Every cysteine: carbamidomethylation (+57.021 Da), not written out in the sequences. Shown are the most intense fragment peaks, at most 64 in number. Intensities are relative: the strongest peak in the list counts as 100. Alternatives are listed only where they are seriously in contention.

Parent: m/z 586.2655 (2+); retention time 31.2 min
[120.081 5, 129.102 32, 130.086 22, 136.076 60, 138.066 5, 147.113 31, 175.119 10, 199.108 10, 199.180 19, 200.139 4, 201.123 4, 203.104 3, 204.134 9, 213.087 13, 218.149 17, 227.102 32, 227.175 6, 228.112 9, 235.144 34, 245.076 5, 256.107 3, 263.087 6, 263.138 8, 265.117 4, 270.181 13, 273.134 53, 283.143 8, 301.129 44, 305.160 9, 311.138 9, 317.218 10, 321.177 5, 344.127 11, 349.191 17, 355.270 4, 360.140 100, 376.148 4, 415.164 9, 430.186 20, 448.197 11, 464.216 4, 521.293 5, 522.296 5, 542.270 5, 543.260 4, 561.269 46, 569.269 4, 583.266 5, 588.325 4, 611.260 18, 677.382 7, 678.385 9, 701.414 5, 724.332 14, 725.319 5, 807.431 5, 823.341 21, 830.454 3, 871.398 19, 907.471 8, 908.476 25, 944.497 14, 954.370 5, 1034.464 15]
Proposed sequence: HYFYPDMAK, very strong
Monoisotopic mass: 1170.5168 Da
Precursor mass error: -0.3 ppm
Backbone bonds with an ion: 8 of 8
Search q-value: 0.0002
Neutral mass: 1170.516 Da
Order taken from the database: none
Ion assignments:
Imm-Y 136.076
a(2) 273.134
y(5) 561.269
b(2) 301.129
y(1)-H2O 129.102
y(1) 147.113
y(1)-NH3 130.086
b(6) 823.341
b(3)-H2O 430.186
y(7) 871.398
b(4) 611.260
y(2) 218.149
y(3) 349.191
y(8) 1034.464
y(6) 724.332
int. PD 213.087
int. PDM 344.127
b(3) 448.197
int. PDMA 415.164
int. YF 311.138
int. YF-CO 283.143
a(4) 583.266
Imm-F 120.081
y(2)-NH3 201.123
y(2)-H2O 200.139
y(4) 464.216
y(5)-H2O 543.260
int. YPD 376.148
Apparently also in the isolation window: LINELMRPGK [z=2] - y(2) 204.134, b(2) 227.175, y(5) 588.325, y(6) 701.414, y(7) 830.454, y(8) 944.497

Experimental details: Sample details: organism: Metallosphaera javensis and Candidatus Micrarchaeota ARM-1; material: whole cells; treatment: co-culture with symbiont ARM-1. The protease here was trypsin. How were the spectra acquired? On Orbitrap Exploris 480, using HCD.